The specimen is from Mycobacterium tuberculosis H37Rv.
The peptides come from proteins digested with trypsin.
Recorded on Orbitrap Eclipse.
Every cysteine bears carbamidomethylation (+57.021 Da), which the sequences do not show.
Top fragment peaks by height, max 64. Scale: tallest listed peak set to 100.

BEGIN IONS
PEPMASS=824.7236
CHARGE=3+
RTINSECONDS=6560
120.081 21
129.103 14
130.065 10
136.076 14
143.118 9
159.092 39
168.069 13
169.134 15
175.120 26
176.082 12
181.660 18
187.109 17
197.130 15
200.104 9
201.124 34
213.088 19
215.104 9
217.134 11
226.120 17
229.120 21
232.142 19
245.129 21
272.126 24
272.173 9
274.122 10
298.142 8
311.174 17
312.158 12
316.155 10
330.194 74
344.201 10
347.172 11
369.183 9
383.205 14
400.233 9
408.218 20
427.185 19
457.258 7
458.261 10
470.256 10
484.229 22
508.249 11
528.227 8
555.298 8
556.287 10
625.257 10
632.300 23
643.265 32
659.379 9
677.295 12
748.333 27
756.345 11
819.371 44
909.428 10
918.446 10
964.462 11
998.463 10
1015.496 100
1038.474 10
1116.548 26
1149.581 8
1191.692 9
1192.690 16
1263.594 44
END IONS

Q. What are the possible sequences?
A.
#1 DLSWVPDVDTDITPVAANTDDGR 99%

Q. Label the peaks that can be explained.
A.
159.092 Imm-W
175.120 y1+
201.124 a2+
229.120 b2+
232.142 y2+
298.142 b3-H2O+
312.158 internal-VPD
316.155 b3+
347.172 y3+
484.229 b4-H2O+
508.249 y10++
643.265 internal-PDVDTD
677.295 y6+
748.333 y7+
819.371 y8+
918.446 y9+
998.463 y10-NH3+
1015.496 y10+
1116.548 y11+

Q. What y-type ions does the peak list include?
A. y1, y2, y3, y6, y7, y8, y9, y10 and y11.